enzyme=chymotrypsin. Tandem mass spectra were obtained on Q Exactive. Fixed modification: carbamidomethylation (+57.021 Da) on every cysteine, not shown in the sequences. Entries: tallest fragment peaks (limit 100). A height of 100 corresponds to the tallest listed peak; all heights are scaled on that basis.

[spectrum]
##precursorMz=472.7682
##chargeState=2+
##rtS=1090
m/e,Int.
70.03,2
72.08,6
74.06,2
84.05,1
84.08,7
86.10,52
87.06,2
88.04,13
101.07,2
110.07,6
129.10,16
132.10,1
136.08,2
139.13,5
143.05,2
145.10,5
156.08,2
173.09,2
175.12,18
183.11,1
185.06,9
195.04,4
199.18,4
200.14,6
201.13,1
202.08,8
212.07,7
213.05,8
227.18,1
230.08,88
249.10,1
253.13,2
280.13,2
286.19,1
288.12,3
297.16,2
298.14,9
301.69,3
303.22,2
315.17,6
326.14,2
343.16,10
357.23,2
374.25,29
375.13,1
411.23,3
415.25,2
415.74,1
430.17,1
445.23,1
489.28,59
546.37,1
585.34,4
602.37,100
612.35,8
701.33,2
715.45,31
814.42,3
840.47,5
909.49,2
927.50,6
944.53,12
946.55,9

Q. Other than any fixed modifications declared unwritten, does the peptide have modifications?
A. No reportable modification.

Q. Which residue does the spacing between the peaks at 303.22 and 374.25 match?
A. The residue mass of alanine (A) is 71.04, which matches the gap of 71.03.

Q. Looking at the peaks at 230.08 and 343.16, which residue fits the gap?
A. Measured gap 113.08 versus residue mass 113.08: a match to leucine or isoleucine (L/I).

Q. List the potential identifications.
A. {"DNIIDAKR": "99%"}

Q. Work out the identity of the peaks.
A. 602.37 [y5]; 230.08 [b2]; 489.28 [y4]; 86.10 [imm. L/I]; 715.45 [y6]; 374.25 [y3]; 175.12 [y1]; 88.04 [a1]; 944.53 [precursor]; 343.16 [b3]; 213.05 [b2-NH3]; 202.08 [a2]; 84.08 [imm. K-NH3]; 212.07 [b2-H2O]; 200.14 [AK internal]; 315.17 [a3]; 199.18 [II-CO internal]; 585.34 [y5-NH3]; 301.69 [y5^2]; 303.22 [y2]; 357.23 [y3-NH3]; 87.06 [imm. N]; 415.25 [y7^2]; 326.14 [b3-NH3]; 286.19 [y2-NH3]; 227.18 [II internal]

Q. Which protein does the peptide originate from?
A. Mitogen-activated protein kinase (DVH24_019945, A0A498I537), residues 82 to 89 (not unique: other genes encoding it, 1).

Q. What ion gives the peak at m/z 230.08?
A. mz=230.08; ion=b2; description=the first 2 residues (DN), charge 1+

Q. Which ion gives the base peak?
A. Peak m/z 602.37 -> y5: the last 5 residues (IDAKR), charge 1+.